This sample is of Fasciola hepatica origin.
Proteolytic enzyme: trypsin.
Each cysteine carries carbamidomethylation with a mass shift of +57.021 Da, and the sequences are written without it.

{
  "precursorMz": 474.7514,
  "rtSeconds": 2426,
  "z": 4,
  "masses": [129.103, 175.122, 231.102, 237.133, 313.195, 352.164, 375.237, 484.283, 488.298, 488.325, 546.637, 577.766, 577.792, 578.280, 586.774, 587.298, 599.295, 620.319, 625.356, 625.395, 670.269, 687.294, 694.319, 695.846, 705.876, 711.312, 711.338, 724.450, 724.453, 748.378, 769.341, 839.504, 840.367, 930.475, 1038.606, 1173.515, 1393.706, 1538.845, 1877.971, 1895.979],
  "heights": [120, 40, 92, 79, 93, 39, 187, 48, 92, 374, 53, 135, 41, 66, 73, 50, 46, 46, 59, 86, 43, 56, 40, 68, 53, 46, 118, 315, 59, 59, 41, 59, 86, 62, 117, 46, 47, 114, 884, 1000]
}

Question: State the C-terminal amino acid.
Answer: That is arginine (R).

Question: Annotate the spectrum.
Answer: 175.122: y_1 +R; 375.237: y_3 +SL; 488.325: y_4 +L; 313.195: y_5++ +H; 724.450: y_6 +V; 484.283: y_8++ +KD; 1038.606: y_9 +A; 705.876: y_12++ +QDE; 1538.845: y_13 +K; 546.637: y_14+++ +V; 586.774: b_10++; 1393.706: y_12-NH3; 711.338: b_6-H2O; 840.367: b_7-H2O; 577.766: b_10-H2O++; 695.846: b_12-H2O++; 231.102: a_2; 352.164: int(DVH)

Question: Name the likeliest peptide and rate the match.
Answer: EEVKQDEAKDVHLSLR (0.99)

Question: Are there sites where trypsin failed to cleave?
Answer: Missed cleavages: 2; C-terminal to K4 and K9.

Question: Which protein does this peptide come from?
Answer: BRO1 domain and CAAX motif containing (D915_006907, A0A4E0R3D7), residues 136 to 151.

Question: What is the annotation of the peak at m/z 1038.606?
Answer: The peak at m/z 1038.606 is the ion y_9, which here means the last 9 residues (AKDVHLSLR), charge 1+.

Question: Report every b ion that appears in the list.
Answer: b10.